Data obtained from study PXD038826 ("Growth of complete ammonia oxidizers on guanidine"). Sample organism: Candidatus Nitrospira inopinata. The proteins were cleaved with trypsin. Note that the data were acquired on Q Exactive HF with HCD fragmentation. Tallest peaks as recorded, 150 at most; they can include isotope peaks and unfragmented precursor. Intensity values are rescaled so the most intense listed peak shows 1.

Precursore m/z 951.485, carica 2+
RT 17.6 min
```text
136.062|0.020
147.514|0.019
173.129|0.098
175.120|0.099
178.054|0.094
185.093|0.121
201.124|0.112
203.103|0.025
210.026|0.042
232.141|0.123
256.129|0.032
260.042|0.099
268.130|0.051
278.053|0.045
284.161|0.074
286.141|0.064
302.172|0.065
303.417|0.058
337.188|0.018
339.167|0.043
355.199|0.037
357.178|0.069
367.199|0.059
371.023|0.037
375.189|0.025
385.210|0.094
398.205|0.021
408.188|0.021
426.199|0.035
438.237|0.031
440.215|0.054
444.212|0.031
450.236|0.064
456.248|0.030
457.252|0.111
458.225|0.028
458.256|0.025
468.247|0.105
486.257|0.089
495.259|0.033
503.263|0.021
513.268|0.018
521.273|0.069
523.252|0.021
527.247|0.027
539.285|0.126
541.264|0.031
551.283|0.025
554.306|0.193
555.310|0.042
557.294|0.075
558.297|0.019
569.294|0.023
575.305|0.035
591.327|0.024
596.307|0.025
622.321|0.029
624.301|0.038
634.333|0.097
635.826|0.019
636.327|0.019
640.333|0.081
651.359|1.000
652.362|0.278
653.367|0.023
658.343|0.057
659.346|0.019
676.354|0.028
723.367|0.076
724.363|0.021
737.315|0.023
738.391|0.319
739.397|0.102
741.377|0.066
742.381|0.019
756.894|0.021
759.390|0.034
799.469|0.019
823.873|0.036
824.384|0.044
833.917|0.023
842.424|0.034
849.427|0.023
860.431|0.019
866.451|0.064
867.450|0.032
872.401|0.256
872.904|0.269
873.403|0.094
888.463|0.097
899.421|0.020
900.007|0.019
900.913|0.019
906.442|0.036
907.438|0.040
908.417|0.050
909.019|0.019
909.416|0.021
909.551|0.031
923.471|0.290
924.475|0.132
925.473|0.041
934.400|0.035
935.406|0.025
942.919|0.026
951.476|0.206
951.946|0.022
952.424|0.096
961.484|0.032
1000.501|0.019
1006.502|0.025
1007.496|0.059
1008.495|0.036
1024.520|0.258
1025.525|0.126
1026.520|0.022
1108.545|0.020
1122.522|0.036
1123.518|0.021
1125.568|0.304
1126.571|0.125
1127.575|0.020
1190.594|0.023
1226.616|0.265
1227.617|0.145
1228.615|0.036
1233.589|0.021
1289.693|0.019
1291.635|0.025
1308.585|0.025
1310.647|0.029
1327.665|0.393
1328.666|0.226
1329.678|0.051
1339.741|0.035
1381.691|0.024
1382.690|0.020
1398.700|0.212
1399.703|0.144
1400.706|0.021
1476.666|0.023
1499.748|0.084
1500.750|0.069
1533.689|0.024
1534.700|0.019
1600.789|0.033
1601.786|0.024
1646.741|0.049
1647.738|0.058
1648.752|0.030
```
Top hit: SLTTTATTTTGQSPPPQGR
Certainty: confident
Lower-ranked matches: none found
Mods: none; Theoretical neutral mass: 1900.9490 Da; Explained intensity: 64%; Bonds covered: 16 of 18; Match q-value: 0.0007; From protein: DNA polymerase III subunit gamma/tau (dnaX, A0A0S4KUG3); Residues: 424-442; Residues the ladder does not order: S1-L2, P16-Q17
Annotation:
| m/z | ion |
|---|---|
| 173.129 | a2 |
| 175.120 | y1 |
| 185.093 | internal-SP |
| 201.124 | b2 |
| 203.103 | internal-TT |
| 232.141 | y2 |
| 284.161 | b3-18 |
| 302.172 | b3 |
| 375.189 | internal-TTTA |
| 385.210 | b4-18 |
| 457.252 | y4 |
| 458.256 | y4+i |
| 486.257 | b5-18 |
| 554.306 | y5 |
| 555.310 | y5+i |
| 557.294 | b6-18 |
| 558.297 | b6-18+i |
| 575.305 | b6 |
| 634.333 | y6-17 |
| 651.359 | y6 |
| 652.362 | y6+i |
| 653.367 | y6+2i |
| 658.343 | b7-18 |
| 659.346 | b7-18+i |
| 676.354 | b7 |
| 738.391 | y7 |
| 739.397 | y7+i |
| 741.377 | y15-18(2+) |
| 759.390 | b8-18 |
| 842.424 | y17-18(2+) |
| 849.427 | y8-17 |
| 860.431 | b9-18 |
| 866.451 | y8 |
| 867.450 | y8+i |
| 906.442 | y9-17 |
| 907.438 | y9-17+i |
| 923.471 | y9 |
| 924.475 | y9+i |
| 925.473 | y9+2i |
| 961.484 | b10-18 |
| 1006.502 | y10-18 |
| 1007.496 | y10-17 |
| 1008.495 | y10-17+i |
| 1024.520 | y10 |
| 1025.525 | y10+i |
| 1026.520 | y10+2i |
| 1108.545 | y11-17 |
| 1125.568 | y11 |
| 1126.571 | y11+i |
| 1127.575 | y11+2i |
| 1226.616 | y12 |
| 1227.617 | y12+i |
| 1228.615 | y12+2i |
| 1233.589 | b13-18 |
| 1310.647 | y13-17 |
| 1327.665 | y13 |
| 1328.666 | y13+i |
| 1329.678 | y13+2i |
| 1398.700 | y14 |
| 1399.703 | y14+i |
| 1400.706 | y14+2i |
| 1499.748 | y15 |
| 1500.750 | y15+i |
| 1600.789 | y16 |
| 1601.786 | y16+i |